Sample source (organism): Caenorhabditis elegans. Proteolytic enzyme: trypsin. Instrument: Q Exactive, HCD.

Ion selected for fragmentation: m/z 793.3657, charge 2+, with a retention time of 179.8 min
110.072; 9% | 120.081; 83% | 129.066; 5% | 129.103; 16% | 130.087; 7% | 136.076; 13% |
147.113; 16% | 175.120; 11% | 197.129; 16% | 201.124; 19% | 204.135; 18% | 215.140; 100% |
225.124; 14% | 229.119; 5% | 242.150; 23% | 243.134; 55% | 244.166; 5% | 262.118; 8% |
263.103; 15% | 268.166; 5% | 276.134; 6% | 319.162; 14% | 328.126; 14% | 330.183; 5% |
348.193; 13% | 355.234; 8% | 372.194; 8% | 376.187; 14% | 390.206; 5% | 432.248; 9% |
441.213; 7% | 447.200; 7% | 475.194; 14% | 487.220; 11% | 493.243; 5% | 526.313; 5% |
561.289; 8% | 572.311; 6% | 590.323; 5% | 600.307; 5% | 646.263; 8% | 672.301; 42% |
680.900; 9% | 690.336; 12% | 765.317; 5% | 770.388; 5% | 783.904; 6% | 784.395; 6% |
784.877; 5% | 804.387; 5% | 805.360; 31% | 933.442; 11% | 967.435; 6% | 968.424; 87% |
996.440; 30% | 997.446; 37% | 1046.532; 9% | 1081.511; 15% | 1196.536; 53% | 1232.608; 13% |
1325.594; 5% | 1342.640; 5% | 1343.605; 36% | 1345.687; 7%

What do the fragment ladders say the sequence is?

Precursor (2+) at m/z 793.3657: neutral mass 1584.717 Da.

The y ions, taken from the C-terminus, build up from water plus a proton (19.018):
y1 147.113: +128.095 = K
y2 204.135: +57.022 = G
y3 319.162: +115.027 = D
y4 432.248: +113.086 = L/I
y5 561.289: +129.041 = E
y6 690.336: +129.047 = E
y7 805.360: +115.024 = D
y8 968.424: +163.064 = Y
y9 1081.511: +113.087 = L/I
y10 1196.536: +115.025 = possibly D
y11 1343.605: +147.069 = F
Step from the last y ion to MH+: 242.12 = a gap that could be E + L/I, or K + N, or N + Q

Here is the b series, read from the N-terminus and starting from a proton (1.007):
b2 243.134: +242.127 = a gap that could be E + L/I, or K + N
b3 390.206: +147.072 = F

These steps get as far as [242.127 Da]F[115.025 Da]LYDEELDGK, leaving the gaps open. L = Leu or Ile.

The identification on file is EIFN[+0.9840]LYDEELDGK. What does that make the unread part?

The gap of 242.127 is EI, calculated 242.127.
The gap of 115.025 is N[+0.9840], calculated 115.027.
The peptide's calculated mass is 1584.720 Da.

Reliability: very likely, 90%
Peak assignments:
- 215.14: a2
- 968.42: y8
- 120.08: imm F
- 243.13: b2
- 1196.54: y10
- 672.30: y11^2
- 1343.61: y11
- 805.36: y7
- 201.12: int(N[+0.9840]L-CO)
- 204.14: y2
- 129.10: y1-H2O
- 147.11: y1
- 263.10: int(FN[+0.9840])
- 1081.51: y9
- 319.16: y3
- 225.12: b2-H2O
- 376.19: int(IFN[+0.9840])
- 136.08: imm Y
- 690.34: y6
- 487.22: b4-H2O
- 432.25: y4
- 561.29: y5
- 372.19: b3-H2O
- 130.09: y1-NH3
- 600.31: b5-H2O
- 390.21: b3
- 229.12: int(N[+0.9840]L)
- 1325.59: y11-H2O